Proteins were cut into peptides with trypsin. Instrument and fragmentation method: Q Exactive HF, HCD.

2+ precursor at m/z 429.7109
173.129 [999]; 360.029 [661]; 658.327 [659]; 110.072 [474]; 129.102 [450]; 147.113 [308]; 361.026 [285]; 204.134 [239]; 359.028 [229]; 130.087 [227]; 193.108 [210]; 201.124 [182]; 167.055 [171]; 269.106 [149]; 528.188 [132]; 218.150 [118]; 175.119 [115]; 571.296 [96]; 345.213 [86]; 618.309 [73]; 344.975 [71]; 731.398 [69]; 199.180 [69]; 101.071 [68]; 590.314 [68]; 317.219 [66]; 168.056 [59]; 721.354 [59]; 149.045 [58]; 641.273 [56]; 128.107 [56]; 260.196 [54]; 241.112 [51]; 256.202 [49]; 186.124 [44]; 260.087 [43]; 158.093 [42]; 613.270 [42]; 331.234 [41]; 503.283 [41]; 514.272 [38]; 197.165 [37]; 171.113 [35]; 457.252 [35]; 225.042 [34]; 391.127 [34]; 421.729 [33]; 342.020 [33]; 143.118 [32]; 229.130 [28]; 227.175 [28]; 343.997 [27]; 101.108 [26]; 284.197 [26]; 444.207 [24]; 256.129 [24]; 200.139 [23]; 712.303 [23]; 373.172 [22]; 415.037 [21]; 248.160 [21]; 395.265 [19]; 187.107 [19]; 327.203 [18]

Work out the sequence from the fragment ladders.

The neutral mass is 857.407 Da for the 2+ precursor at m/z 429.7109.

Reading from the C-terminal end, the y series starts at water plus a proton (19.018):
y1 147.113: +128.095 = K
y2 218.150: +71.037 = A
y3 331.234: +113.084 = L/I
y5 503.283: +172.049 = a gap that fits D + G (order open)
y6 590.314: +87.031 = S
y7 721.354: +131.040 = M
MH+ exceeds the last y ion by 137.06, corresponding to H

Start at 1.007 (a proton) and follow the b series from the N-terminus:
b2 269.106: +268.099 = a gap that fits H + M (order open)
b ion 528.188: +259.082 = a gap that fits C(+57.02) + V, or M + Q (order open)
b ion 641.273: +113.085 = L/I
b ion 712.303: +71.030 = A
From the final b ion to the whole peptide (MH+ minus water): 128.10 = K

Partial sequence: HMS{172.049}LAK. L is written for L/I.

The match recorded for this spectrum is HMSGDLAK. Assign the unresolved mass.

172.049: GD, 172.048 by calculation
Calculated mass 857.407 Da; observed 857.407 Da.

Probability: 0.99
Fragment assignments: {"101.108": "Imm-K", "110.072": "Imm-H", "129.102": "y(1)-H2O", "130.087": "y(1)-NH3", "147.113": "y(1)", "200.139": "y(2)-H2O", "201.124": "y(2)-NH3", "218.150": "y(2)", "241.112": "a(2)", "260.087": "internal SGD", "269.106": "b(2)", "331.234": "y(3)", "373.172": "internal SGDL", "391.127": "internal MSGD", "503.283": "y(5)", "528.188": "b(5)", "590.314": "y(6)", "641.273": "b(6)", "712.303": "b(7)", "721.354": "y(7)"}
Probably mixed in: TVSGGPNAR [z=2] - y(1) 175.119, y(4) 457.252, y(5) 514.272, y(6) 571.296, y(7) 658.327